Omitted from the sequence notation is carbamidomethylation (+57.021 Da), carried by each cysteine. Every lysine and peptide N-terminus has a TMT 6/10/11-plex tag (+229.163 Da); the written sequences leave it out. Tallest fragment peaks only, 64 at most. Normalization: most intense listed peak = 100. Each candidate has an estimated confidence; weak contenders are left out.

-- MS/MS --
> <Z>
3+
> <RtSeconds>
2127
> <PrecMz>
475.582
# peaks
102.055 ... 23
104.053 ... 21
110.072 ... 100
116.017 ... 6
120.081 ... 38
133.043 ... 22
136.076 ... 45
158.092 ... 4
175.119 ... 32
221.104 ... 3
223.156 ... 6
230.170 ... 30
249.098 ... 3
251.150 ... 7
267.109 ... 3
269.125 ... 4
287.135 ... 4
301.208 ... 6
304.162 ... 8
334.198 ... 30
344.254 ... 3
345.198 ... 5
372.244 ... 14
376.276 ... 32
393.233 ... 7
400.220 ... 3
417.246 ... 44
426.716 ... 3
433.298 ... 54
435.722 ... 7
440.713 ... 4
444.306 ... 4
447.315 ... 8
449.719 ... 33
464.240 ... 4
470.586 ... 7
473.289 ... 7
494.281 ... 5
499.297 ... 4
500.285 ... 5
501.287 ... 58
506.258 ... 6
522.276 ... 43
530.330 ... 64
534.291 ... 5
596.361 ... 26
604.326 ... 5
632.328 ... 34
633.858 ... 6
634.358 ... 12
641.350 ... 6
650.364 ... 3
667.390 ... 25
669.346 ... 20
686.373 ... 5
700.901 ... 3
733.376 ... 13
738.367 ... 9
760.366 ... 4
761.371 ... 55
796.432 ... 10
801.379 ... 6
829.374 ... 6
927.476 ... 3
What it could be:
1. YEFCYGK: 0.99
Modified residues: only the fixed ones; Formula: C61[13C]8H99N11[15N]2O17S; Matched intensity: 34%; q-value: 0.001; Residues whose order the peaks leave open: none
Assignments: [(376.276, "y1"), (433.298, "y2"), (596.361, "y3"), (393.233, "b1"), (522.276, "b2"), (669.346, "b3"), (829.374, "b4"), (494.281, "a2"), (641.350, "a3"), (801.379, "a4"), (102.055, "imm. E"), (120.081, "imm. F"), (133.043, "imm. C(cam)"), (136.076, "imm. Y"), (230.170, "tag ion")]

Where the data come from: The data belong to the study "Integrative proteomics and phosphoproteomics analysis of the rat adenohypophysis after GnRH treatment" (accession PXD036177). The biological source of the sample is Rattus norvegicus. Experimental condition: material: adenohypophysis; multiplexed conditions: negative control and GnRH (gonadorelin) treated. Proteolytic enzyme: trypsin. Precursors were fragmented using HCD; instrument: Q Exactive HF.